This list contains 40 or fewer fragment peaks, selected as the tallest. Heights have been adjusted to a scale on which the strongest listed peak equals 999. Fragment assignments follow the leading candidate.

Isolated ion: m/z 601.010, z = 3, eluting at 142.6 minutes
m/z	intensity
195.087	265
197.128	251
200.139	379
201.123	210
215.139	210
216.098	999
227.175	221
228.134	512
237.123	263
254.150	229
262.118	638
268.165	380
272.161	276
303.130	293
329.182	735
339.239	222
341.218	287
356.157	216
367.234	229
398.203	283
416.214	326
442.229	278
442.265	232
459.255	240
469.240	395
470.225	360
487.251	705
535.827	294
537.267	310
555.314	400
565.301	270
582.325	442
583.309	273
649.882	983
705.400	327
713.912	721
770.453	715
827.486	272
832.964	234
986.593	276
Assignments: y9^2 535.827, y11^2 +VE 649.882, y12^2 +Q 713.912, y13^2 +I 770.453, b2 +FN 262.118, y7-NH3^2 442.265, y12-NH3^2 705.400, internal VAP 268.165, internal IQV 341.218, internal VAPV 367.234
Sequence: FNIQVEVAPVRIPYR (prob. 90%)
PTMs: none | Chemical formula: C84H133N23O21 | Calculated mass: 1800.0046 Da | Share of listed intensity explained: 32% | Cleavages seen: 4 of 14 | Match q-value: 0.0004 | From protein: Elongation factor G (fusA-2, Q8KG26) | Protein positions: 467-481 | Organism: Chlorobaculum tepidum | Stretches of unproven order: F1-N2, V5-E6, V7-R15

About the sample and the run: The specimen is from Chlorobaculum tepidum TLS. Digestion of the proteins employed trypsin. The peptide ions were fragmented by HCD.